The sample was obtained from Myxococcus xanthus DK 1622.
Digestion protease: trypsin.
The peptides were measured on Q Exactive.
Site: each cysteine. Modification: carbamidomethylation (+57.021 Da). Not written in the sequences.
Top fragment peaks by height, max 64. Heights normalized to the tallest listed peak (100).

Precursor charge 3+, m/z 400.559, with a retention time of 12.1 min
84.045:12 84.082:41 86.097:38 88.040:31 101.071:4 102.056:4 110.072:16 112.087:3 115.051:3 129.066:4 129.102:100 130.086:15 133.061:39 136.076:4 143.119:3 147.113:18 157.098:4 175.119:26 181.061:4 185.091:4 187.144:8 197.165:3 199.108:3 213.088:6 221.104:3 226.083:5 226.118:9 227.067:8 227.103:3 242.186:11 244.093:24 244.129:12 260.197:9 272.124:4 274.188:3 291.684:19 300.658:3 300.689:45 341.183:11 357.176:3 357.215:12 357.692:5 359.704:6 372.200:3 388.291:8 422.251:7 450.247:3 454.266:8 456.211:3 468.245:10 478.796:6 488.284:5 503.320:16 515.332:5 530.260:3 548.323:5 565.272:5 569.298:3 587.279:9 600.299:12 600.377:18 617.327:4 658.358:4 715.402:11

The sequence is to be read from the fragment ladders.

A precursor at m/z 400.559 with charge 3+ means a neutral mass of 1198.655 Da.

The y series goes from the C-terminus, and its starting value is water plus a proton (19.018):
y1 147.113: +128.095 = K
y2 260.197: +113.084 = L/I
y3 388.291: +128.094 = K
y4 503.320: +115.029 = D
y5 600.377: +97.057 = P
y6 715.402: +115.025 = D
Gap between the last y ion and the whole peptide (MH+): 484.26 = residues left unassigned

Starting from a proton (1.007), the b series reads from the N-terminus:
b2 244.093: +243.086 = a gap that fits D + Q, or E + N, or G + W (order open)
b3 357.176: +113.083 = L/I
b5 600.299: +243.123 = a gap that fits D + K, or R + S (order open)

Across the two ladders, b 357.176 to the complement of y 715.402: 128.09 = K

Together the steps give [243.086]LKDPDKLK, with each open stretch written as its mass. L stands for leucine or isoleucine, which have the same mass.

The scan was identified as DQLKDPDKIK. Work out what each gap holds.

Gap 243.086 -> DQ (243.086)
The peptide's calculated mass is 1198.656 Da.

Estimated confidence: 0.99
Assignments:
  147.113 y1 +K
  260.197 y2 +I
  388.291 y3 +K
  503.320 y4 +D
  600.377 y5 +P
  300.689 y5^2
  715.402 y6 +D
  422.251 y7^2 +K
  478.796 y8^2 +L
  244.093 b2 +DQ
  357.176 b3 +L
  600.299 b5 +KD
  300.658 b5^2
  129.102 y1-H2O
  130.086 y1-NH3
  242.186 y2-H2O
  291.684 y5-H2O^2
  226.083 b2-H2O
  227.067 b2-NH3
  468.245 b4-NH3
  88.040 a1
  185.091 internal DP-CO
  213.088 internal DP
  244.129 internal KD
  341.183 internal KDP
  357.215 internal LKD
  454.266 internal LKDP
  456.211 internal KDPD
  84.045 imm(Q-NH3)
  84.082 imm(K-NH3)
  86.097 imm(L/I)
  101.071 imm(Q)